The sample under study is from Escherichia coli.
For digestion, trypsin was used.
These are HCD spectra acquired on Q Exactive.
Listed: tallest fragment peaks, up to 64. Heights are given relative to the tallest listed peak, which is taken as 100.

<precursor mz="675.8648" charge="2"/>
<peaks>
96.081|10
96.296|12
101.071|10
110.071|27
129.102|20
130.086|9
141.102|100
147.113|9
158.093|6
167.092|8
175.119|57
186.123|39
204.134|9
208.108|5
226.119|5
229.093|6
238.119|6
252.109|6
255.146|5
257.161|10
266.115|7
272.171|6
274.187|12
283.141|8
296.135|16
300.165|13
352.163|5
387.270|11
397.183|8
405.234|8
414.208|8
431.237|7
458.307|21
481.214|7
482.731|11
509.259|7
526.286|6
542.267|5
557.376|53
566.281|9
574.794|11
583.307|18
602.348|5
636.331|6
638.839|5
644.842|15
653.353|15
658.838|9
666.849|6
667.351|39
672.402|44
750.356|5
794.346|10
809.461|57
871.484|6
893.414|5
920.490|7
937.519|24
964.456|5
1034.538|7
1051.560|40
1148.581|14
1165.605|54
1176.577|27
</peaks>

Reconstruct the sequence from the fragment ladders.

For the precursor at m/z 675.8648 in charge state 2+, the neutral mass is 1349.715 Da.

In the y series, reading runs from the C-terminus and begins at water plus a proton (19.018):
y1 175.119: +156.101 = R
y2 274.187: +99.068 = V
y3 387.270: +113.083 = L/I
y4 458.307: +71.037 = A
y5 557.376: +99.069 = V
y6 672.402: +115.026 = D
y7 809.461: +137.059 = H
y8 937.519: +128.058 = Q
y9 1051.560: +114.041 = N
y10 1165.605: +114.045 = N
Subtracting the last y ion from MH+: 185.12 = K with the terminal +57.02

Starting from a proton (1.007), the b series reads from the N-terminus:
b1 186.123: +185.116 = K with the terminal +57.02
b2 300.165: +114.042 = N
b3 414.208: +114.043 = N
b4 542.267: +128.059 = Q
b6 794.346: +252.079 = perhaps D + H (order unknown)
b7 893.414: +99.068 = V
b8 964.456: +71.042 = A
Last b ion to whole peptide (MH+, less water): 368.26 = a gap of unknown composition

Record: peptide (cam)-KNNQHDVAIVR, matched; mass 1349.716 Da, calculated. The ladders do not distinguish L from I.

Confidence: fairly confident, 85%
Peak annotations:
y1+	175.12
y2+	274.19
y3+	387.27
y4+	458.31
y5+	557.38
y6+	672.40
y7+	809.46
y7++	405.23
y8+	937.52
y9+	1051.56
y9++	526.29
y10+	1165.61
y10++	583.31
b1+	186.12
b2+	300.17
b3+	414.21
b4+	542.27
b6+	794.35
b7+	893.41
b8+	964.46
b8++	482.73
y1-NH3+	158.09
y2-NH3+	257.16
y8-NH3+	920.49
y9-NH3+	1034.54
y10-NH3+	1148.58
y10-NH3++	574.79
b2-NH3+	283.14
b3-NH3+	397.18
a2+	272.17
precursor-NH3++	667.35
int. NN	229.09
int. HDV	352.16
imm. Q	101.07
imm. H	110.07